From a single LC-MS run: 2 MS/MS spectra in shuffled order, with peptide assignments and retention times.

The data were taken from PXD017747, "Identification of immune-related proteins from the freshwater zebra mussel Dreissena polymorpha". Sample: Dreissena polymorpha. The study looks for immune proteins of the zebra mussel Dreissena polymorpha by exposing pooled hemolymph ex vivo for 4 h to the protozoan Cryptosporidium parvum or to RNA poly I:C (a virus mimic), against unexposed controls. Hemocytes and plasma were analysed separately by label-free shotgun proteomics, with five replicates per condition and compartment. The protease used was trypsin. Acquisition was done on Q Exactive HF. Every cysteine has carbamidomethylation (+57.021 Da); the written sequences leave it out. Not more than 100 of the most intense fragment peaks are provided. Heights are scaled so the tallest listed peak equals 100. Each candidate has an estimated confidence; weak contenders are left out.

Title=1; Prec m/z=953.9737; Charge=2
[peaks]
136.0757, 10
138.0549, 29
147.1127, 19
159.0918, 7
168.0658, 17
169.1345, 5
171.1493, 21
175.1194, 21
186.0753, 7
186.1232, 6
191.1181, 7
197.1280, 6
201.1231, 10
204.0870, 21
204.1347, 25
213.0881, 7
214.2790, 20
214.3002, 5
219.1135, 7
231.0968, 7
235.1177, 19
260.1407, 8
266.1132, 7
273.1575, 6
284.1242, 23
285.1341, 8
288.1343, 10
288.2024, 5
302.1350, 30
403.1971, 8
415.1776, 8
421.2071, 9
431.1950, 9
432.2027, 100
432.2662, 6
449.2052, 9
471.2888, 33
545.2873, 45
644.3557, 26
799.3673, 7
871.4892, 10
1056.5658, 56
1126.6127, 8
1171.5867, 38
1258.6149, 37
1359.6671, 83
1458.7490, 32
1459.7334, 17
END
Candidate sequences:
1. ETAFVTSN(+0.98)GQNIVLPCR | 99%
Fragment matches:
175.12 y1
191.12 int. AF-CO
201.12 int. VT
213.09 b2-H2O
219.11 int. AF
231.10 b2
284.12 b3-H2O
302.14 b3
415.18 y3-NH3
421.21 a4
431.20 b4-H2O
432.20 y3
449.21 b4
545.29 y4
644.36 y5
871.49 y7
1056.57 y9
1171.59 y10
1258.61 y11
1359.67 y12
1458.75 y13
RT: 65.9 min

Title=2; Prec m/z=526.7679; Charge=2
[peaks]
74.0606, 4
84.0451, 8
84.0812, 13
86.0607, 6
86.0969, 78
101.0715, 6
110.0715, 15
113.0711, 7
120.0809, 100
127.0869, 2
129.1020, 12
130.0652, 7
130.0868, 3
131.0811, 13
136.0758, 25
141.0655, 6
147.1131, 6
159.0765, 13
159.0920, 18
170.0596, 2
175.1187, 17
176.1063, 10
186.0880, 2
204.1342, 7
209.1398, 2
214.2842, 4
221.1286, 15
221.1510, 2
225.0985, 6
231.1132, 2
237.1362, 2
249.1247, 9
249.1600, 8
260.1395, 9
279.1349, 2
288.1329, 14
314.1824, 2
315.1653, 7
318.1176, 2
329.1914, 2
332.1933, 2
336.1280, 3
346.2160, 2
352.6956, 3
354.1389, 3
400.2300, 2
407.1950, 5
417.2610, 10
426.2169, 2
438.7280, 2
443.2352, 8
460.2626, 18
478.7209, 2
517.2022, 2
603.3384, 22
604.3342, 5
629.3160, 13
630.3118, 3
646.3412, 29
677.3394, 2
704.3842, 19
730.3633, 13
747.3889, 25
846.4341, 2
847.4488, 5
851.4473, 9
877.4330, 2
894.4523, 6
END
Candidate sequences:
1. GTFTWNK(+43.01)R | 90%
Fragment matches:
74.06 imm T
120.08 imm F
131.08 a2
141.07 b2-H2O
159.08 b2
159.09 imm W
175.12 y1
221.13 int. TF-CO
231.11 int. TF-H2O
249.12 int. TF
288.13 b3-H2O
329.19 y2-NH3
346.22 y2
407.20 b4
438.73 y6-H2O 2+
443.24 y3-NH3
460.26 y3
629.32 y4-NH3
646.34 y4
730.36 y5-NH3
747.39 y5
877.43 y6-NH3
894.45 y6
RT: 45.0 min